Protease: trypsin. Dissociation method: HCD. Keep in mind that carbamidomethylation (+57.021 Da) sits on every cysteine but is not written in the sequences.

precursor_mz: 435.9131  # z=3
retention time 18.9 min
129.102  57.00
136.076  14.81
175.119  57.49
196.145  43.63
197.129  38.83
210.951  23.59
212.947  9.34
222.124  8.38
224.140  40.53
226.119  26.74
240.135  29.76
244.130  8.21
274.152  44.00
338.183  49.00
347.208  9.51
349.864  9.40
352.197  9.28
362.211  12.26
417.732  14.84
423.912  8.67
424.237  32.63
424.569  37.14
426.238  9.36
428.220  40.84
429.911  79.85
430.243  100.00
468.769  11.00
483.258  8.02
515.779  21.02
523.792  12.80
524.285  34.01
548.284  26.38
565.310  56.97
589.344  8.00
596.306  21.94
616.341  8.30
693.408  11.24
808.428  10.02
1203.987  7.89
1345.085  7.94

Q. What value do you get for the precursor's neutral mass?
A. Mass (neutral) 1304.717 Da, computed as (m/z − 1.00728) × 3.

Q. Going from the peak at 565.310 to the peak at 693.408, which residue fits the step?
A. Taking the difference yields 128.098, in agreement with lysine (K), residue mass 128.095.

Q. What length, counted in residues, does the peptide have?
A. 10 amino acid residues.

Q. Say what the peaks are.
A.
175.119: y1 +R
338.183: y2 +Y
565.310: y4 +QV
693.408: y5 +K
347.208: y5²⁺
808.428: y6 +D
468.769: y7²⁺ +K
589.344: y9²⁺ +LQ
548.284: y4-NH3
523.792: y8-H2O²⁺
524.285: y8-NH3²⁺
224.140: b2-H2O
352.197: b3-H2O
596.306: b5-NH3
362.211: b6-H2O²⁺
426.238: b7-H2O²⁺
429.911: parent-H2O³⁺
430.243: parent-NH3³⁺
244.130: int KD
136.076: imm(Y)

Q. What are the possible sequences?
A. QLQKDKQVYR (99%)

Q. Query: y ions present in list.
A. y1, y2, y4, y5, y6, y7 and y9.

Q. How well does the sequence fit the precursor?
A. The expected m/z is 435.9140, making the error -2.0 ppm.

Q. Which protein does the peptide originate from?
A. Guanine nucleotide-binding protein G(s) subunit alpha isoforms short (GNAS, P63092), residues 29 to 38.